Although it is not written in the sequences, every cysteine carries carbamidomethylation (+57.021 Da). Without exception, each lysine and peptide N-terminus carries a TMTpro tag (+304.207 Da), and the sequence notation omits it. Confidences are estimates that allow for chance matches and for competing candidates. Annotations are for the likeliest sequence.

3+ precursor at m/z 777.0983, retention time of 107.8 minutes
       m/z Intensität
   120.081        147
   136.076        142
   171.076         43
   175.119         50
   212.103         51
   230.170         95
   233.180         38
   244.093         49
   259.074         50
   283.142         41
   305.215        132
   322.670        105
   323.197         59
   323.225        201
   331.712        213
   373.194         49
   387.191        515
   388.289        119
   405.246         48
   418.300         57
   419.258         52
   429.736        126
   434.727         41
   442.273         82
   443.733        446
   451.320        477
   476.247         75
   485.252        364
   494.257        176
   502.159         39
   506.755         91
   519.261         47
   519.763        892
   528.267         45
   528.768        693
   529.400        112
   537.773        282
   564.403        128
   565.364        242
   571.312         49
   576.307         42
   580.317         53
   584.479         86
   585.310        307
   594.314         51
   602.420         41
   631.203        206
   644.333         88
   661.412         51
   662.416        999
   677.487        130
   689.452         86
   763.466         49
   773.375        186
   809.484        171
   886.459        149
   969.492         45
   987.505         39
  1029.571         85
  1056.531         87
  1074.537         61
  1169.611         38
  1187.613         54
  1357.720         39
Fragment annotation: 451.320 is y1 +K, 565.364 is y2 +N, 662.416 is y3 +P, 331.712 is y3²⁺, 809.484 is y4 +F, 405.246 is y4²⁺, 1029.571 is y6 +GY, 442.273 is b1 +H, 644.333 is b3 +SD, 322.670 is b3²⁺, 773.375 is b4 +E, 387.191 is b4²⁺, 886.459 is b5 +L, 443.733 is b5²⁺, 987.505 is b6 +T, 494.257 is b6²⁺, 1074.537 is b7 +S, 537.773 is b7²⁺, 1187.613 is b8 +L, 594.314 is b8²⁺, 1357.720 is b10 +LG, 323.197 is y3-NH3²⁺, 434.727 is b5-H2O²⁺, 969.492 is b6-H2O, 485.252 is b6-H2O²⁺, 1056.531 is b7-H2O, 528.768 is b7-H2O²⁺, 1169.611 is b8-H2O, 585.310 is b8-H2O²⁺, 212.103 is int PN, 120.081 is immonium F, 136.076 is immonium Y, 305.215 is cleaved tag
Suggested sequence: HSDELTSLLGYFPNK
Confidence: firm, 99%
Formula: C94[13C]14H167N21[15N]4O31 | Calculated mass: 2328.2611 Da | Precursor error: +5.1 ppm | Intensity explained: 67% | Protein: DNA repair protein RAD50 (RAD50, Q92878) | Precursor neutral mass: 2328.273 Da | Order not shown by the fragments: S2-D3

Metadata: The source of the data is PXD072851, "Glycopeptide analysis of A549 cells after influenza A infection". Sample conditions: organism: Homo sapiens; influenza A virus; strain: A549; material: cells; fraction: F14. The digesting enzyme was trypsin. Fragment ions were generated by HCD.